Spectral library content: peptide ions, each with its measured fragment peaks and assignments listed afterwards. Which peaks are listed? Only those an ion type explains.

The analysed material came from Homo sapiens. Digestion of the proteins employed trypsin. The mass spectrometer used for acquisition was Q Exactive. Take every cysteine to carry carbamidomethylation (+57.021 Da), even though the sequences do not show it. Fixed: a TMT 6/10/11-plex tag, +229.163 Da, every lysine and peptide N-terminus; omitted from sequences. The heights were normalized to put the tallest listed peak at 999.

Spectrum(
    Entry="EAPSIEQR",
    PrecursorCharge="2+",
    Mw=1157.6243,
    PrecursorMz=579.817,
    peaks=[(112.087, 138, "imm. R-NH3"), (158.092, 177, "y(1)-NH3"), (175.118, 498, "y(1)"), (230.170, 999, "whole tag"), (303.177, 183, "y(2)"), (331.217, 349, "a(1)"), (359.212, 703, "b(1)"), (430.249, 177, "b(2)"), (614.332, 178, "b(4)"), (800.431, 107, "y(7)")]
)
Conf.: confident

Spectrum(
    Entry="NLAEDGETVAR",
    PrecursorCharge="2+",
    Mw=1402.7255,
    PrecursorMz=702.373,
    peaks=[(112.087, 111, "imm. R-NH3"), (158.092, 303, "y(1)-NH3"), (175.119, 999, "y(1)"), (229.129, 110, "y(2)-NH3"), (230.170, 846, "whole tag"), (316.218, 106, "a(1)"), (328.198, 97, "y(3)-NH3"), (344.213, 321, "b(1)"), (345.224, 504, "y(3)"), (429.303, 99, "a(2)"), (446.271, 136, "y(4)"), (457.297, 194, "b(2)"), (528.333, 180, "b(3)"), (632.335, 466, "y(6)"), (657.375, 122, "b(4)"), (747.363, 75, "y(7)"), (772.401, 204, "b(5)"), (829.423, 106, "b(6)"), (958.465, 160, "b(7)")]
)
Conf.: confident

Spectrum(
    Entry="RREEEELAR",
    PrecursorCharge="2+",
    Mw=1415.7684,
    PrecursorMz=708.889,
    peaks=[(112.086, 185, "imm. R-NH3"), (157.108, 97, "y(1)-H2O"), (158.092, 191, "y(1)-NH3"), (175.119, 999, "y(1)"), (229.129, 163, "y(2)-NH3"), (230.170, 474, "whole tag"), (359.240, 213, "y(3)"), (386.271, 150, "b(1)"), (488.283, 90, "y(4)"), (521.263, 98, "b(6)-NH3^2+"), (542.372, 120, "b(2)"), (617.324, 96, "y(5)"), (621.833, 84, "b(8)^2+"), (700.376, 423, "p-NH3^2+"), (746.367, 99, "y(6)"), (857.398, 112, "y(7)-H2O"), (875.411, 121, "y(7)"), (1041.513, 121, "b(6)-NH3")]
)
Conf.: confident

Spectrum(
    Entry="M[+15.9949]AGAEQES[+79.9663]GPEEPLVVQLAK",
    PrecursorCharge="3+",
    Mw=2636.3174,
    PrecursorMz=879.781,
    peaks=[(155.081, 99, "int(GP)"), (183.149, 548, "int(PL-CO)"), (199.107, 127, "int(PE-CO)"), (211.144, 670, "int(PL)"), (227.102, 419, "int(PE)"), (228.134, 151, "int(VQ)"), (230.170, 894, "whole tag"), (310.212, 438, "int(PLV)"), (338.135, 120, "int(PEE-H2O)"), (356.145, 329, "int(PEE)"), (376.275, 991, "y(1)"), (447.312, 999, "y(2)"), (505.265, 148, "b(3)"), (512.304, 152, "b(4)-CH4SO"), (560.396, 674, "y(3)"), (576.301, 226, "b(4)"), (641.343, 411, "b(5)-CH4SO"), (671.429, 265, "y(4)-NH3"), (688.454, 414, "y(4)"), (705.343, 269, "b(5)"), (769.401, 282, "b(6)-CH4SO"), (787.521, 562, "y(5)"), (833.398, 347, "b(6)"), (886.592, 172, "y(6)"), (898.445, 124, "b(7)-CH4SO"), (1088.484, 329, "b(9)-H3PO4"), (1096.731, 203, "y(8)")]
)
Conf.: confident